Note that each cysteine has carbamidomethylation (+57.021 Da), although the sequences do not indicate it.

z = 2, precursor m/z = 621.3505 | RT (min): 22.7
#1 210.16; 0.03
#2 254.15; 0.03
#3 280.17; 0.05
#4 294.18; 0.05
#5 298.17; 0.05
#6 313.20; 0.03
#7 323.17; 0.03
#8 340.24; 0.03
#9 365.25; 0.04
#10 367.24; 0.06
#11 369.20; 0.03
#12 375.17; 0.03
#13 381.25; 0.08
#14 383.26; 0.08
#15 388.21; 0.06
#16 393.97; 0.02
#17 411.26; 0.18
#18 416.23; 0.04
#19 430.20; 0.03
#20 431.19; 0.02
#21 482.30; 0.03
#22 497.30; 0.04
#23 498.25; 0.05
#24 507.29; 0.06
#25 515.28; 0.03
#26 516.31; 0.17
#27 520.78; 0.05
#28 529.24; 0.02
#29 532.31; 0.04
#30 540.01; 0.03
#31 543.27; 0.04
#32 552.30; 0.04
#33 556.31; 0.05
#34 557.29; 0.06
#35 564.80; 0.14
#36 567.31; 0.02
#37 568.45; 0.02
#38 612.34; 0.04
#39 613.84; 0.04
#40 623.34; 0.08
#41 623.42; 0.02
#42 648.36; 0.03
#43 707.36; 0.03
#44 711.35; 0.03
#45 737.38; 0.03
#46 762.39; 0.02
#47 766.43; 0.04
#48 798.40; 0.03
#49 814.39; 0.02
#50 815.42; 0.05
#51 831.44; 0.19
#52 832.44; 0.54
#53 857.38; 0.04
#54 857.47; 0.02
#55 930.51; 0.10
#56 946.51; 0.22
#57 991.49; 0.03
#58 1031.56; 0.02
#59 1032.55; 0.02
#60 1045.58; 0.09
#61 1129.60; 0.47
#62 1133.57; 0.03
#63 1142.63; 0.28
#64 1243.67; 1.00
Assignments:
- 831.44: y7
- 411.26: b4
- 564.80: y10++
- 930.51: y8
- 416.23: y7++
- 612.34: p-H2O++
- 532.31: y4
- 515.28: y4-NH3
- 1031.56: y9
Assignment: IPTVPMAQEKK
Confidence in the match: firm
Chemical formula: C55H96N14O16S
Mass error: +1.2 ppm
Share of listed intensity explained: 15%
Bond coverage: 5 of 10
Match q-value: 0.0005
From protein: Starch-binding associating with outer membrane (SAMN05444388_102377, A0A1M5J402)
Probable second peptide in the scan: TPVLADMKPSGK [z=2] - y7 762.39, y9 946.51, y10 1045.58, y11 1142.63

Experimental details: The sample is from Flavobacterium johnsoniae. Enzyme: trypsin. The instrument was timsTOF Pro.